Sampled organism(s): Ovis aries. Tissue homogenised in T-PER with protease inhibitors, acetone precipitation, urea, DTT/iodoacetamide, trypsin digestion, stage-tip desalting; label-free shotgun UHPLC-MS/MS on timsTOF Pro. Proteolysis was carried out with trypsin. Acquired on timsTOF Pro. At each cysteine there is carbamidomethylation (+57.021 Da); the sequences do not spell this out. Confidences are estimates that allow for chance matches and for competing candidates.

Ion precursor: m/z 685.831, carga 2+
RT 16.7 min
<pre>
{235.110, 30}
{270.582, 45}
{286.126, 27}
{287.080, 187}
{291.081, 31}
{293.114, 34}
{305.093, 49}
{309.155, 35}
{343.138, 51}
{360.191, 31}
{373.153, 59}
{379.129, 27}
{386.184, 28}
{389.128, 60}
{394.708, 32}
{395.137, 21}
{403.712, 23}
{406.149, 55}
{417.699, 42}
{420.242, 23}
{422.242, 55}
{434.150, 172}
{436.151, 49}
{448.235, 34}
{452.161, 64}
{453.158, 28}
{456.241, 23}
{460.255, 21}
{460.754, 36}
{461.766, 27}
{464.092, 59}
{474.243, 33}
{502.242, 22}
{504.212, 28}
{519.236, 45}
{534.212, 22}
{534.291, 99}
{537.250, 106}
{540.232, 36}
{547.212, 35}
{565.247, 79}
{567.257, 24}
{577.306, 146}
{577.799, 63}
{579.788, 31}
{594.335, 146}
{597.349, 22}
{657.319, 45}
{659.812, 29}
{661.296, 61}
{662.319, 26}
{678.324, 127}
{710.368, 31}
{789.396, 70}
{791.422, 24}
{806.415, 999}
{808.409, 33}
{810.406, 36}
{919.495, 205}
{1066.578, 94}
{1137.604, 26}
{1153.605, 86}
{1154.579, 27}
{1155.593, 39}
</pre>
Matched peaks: 594.335 -> y4; 806.415 -> y6 +PD; 403.712 -> y6 2+; 919.495 -> y7 +L; 460.255 -> y7 2+; 1066.578 -> y8 +F; 1153.605 -> y9 +S; 577.306 -> y9 2+; 657.319 -> y10 2+ +C; 305.093 -> b3 +GCS; 452.161 -> b4 +F; 565.247 -> b5 +L; 789.396 -> y6-NH3; 394.708 -> y6-H2O 2+; 287.080 -> b3-H2O; 434.150 -> b4-H2O; 537.250 -> a5; 235.110 -> internal-SF; 395.137 -> internal-CSF; 448.235 -> internal-QYR; 504.212 -> internal-PDQY
Sequence: GCSFLPDQYRK
Confidence in the match: almost certain
Mods: only the fixed ones
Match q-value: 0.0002
Measured neutral mass: 1369.647 Da
Order taken from the database: P6-D7, Q8-K11